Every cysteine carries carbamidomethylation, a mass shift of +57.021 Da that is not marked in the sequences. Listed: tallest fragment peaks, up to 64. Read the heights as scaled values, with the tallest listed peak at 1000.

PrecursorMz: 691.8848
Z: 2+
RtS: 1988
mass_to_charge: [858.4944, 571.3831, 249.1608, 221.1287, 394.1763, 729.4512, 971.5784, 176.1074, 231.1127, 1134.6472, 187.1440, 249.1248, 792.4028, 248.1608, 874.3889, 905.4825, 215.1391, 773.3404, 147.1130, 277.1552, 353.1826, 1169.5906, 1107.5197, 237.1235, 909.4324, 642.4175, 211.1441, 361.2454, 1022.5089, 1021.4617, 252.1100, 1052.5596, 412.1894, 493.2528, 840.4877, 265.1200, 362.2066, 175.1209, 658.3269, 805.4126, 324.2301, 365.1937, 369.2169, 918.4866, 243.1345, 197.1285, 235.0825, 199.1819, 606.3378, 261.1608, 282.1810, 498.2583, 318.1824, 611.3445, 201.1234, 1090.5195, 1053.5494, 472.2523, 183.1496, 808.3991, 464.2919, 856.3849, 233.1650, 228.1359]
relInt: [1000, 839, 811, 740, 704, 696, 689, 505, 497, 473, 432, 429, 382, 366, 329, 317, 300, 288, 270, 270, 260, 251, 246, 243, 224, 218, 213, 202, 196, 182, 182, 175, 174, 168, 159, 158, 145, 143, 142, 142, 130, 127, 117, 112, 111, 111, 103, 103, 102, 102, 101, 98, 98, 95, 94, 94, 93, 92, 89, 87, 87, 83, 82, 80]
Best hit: FTYLESAPLITK
Probability correct: 99%
Other candidates: none found
Calculated monoisotopic mass: 1381.7493 Da; Explained intensity: 65%; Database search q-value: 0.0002; Precursor neutral mass: 1381.755 Da
Fragment annotation: 147.1130 (y1+), 183.1496 (internal PL-CO), 187.1440 (internal IT-CO), 197.1285 (internal IT-H2O), 211.1441 (internal PL), 215.1391 (internal IT), 221.1287 (a2+), 231.1127 (b2-H2O+), 237.1235 (internal TY-CO), 243.1345 (internal LE), 248.1608 (y2+), 249.1248 (b2+), 249.1608 (internal YL-CO), 265.1200 (internal TY), 277.1552 (internal YL), 282.1810 (internal APL), 324.2301 (internal PLI), 361.2454 (y3+), 369.2169 (internal SAPL), 394.1763 (b3-H2O+), 412.1894 (b3+), 571.3831 (y5+), 642.4175 (y6+), 729.4512 (y7+), 840.4877 (y8-H2O+), 858.4944 (y8+), 909.4324 (b8+), 971.5784 (y9+), 1134.6472 (y10+)

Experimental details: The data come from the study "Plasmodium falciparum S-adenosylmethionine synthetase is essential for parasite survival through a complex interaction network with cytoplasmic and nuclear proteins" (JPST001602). Sample conditions: organism: Plasmodium falciparum; strain: NF54; extract: streptavidin pull-down of biotinylated proteins; method: nanoLC-MS/MS Orbitrap Exploris 480 DDA positive mode. The digest was prepared with trypsin. Fragmentation method: HCD.